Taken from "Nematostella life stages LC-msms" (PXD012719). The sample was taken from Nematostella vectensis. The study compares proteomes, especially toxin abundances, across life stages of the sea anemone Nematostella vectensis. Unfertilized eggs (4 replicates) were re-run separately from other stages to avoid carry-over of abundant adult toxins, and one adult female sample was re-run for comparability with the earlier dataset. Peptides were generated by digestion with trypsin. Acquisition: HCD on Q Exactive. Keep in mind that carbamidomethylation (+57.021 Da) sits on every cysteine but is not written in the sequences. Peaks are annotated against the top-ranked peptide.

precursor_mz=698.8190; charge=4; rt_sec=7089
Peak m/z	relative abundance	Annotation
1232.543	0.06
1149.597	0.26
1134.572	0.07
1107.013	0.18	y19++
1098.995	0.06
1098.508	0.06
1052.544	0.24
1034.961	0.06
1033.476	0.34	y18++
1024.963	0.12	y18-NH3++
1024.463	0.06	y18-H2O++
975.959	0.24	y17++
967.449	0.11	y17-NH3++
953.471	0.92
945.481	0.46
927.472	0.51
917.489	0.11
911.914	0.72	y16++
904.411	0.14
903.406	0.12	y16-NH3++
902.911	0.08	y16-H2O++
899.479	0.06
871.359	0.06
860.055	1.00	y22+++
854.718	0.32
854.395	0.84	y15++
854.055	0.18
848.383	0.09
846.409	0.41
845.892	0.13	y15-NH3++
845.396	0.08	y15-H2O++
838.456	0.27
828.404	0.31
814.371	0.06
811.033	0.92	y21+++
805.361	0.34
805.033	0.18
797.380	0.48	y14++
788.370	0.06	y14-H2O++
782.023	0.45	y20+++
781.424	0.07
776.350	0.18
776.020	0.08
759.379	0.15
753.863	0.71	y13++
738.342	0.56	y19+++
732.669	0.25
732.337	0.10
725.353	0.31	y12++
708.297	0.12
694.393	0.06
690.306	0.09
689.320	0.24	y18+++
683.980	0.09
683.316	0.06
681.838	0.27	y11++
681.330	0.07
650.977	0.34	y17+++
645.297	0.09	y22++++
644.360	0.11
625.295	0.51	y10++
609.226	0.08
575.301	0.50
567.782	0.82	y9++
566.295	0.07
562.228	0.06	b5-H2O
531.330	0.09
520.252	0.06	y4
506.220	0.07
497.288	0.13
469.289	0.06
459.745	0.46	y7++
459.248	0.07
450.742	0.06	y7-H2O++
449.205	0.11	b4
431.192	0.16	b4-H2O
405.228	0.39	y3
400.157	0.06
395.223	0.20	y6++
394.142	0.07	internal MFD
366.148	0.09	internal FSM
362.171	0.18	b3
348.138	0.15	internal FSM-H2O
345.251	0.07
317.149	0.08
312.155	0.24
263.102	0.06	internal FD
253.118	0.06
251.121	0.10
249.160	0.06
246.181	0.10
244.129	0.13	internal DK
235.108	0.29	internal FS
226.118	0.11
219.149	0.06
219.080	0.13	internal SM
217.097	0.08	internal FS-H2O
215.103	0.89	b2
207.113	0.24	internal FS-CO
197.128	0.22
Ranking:
* DVFSMFDKDNSGSIDTDELRDVMR (prob. 0.99)
Molecular formula: C116H182N32O44S2 | Monoisotopic mass: 2791.2429 Da | Error: +1.4 ppm | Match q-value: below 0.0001 | From protein: EF-hand domain-containing protein (NEMVEDRAFT_v1g247005, A7SRU9) | Location: 11-34 | Observed mass: 2791.247 Da | Order not fixed by the main ion series: D1-V2, T16-D17, L19-R20, V22-R24
Another precursor seems to contribute: FVLHFDSVPVDGSYWVVK, charge 3, m/z 698.70; its peaks: y2 246.181, y3 345.251, b4 497.288, y4 531.330, y5 694.393, b6 759.379, y6 781.424, b7 846.409, b8 945.481, y8 953.471, y9 1052.544, y10 1149.597